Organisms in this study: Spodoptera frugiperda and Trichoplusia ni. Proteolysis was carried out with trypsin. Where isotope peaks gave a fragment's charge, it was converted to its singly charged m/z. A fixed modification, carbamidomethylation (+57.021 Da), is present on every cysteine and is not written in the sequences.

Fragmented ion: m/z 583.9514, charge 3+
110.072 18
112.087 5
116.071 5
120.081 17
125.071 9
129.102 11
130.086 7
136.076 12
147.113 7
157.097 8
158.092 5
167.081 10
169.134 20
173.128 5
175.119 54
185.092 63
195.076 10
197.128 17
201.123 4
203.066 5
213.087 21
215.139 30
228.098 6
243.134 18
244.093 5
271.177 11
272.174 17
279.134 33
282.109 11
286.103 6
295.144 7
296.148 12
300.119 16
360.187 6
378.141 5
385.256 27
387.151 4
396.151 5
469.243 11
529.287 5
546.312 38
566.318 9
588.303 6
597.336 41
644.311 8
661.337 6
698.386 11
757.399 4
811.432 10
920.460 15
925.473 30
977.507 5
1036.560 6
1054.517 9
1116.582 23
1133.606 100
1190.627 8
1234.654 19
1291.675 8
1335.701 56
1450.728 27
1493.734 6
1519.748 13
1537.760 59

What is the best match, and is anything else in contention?
DPSDTTPVYIDTNRR - 99%

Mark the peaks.
- immonium R-NH3, 112.087
- immonium Y, 136.076
- y1-NH3, 158.092
- int. PV-CO, 169.134
- y1, 175.119
- a2, 185.092
- b2-H2O, 195.076
- int. PV, 197.128
- int. SD, 203.066
- b2, 213.087
- b3-H2O, 282.109
- b3, 300.119
- y7²⁺, 469.243
- y4-NH3, 529.287
- y4, 546.312
- int. PVYID, 588.303
- y5-NH3, 644.311
- y5, 661.337
- y6-NH3, 757.399
- y7-NH3, 920.460
- y8, 1036.560
- y9-NH3, 1116.582
- y9, 1133.606
- y10, 1234.654
- y11, 1335.701
- y12, 1450.728
- y13-H2O, 1519.748
- y13, 1537.760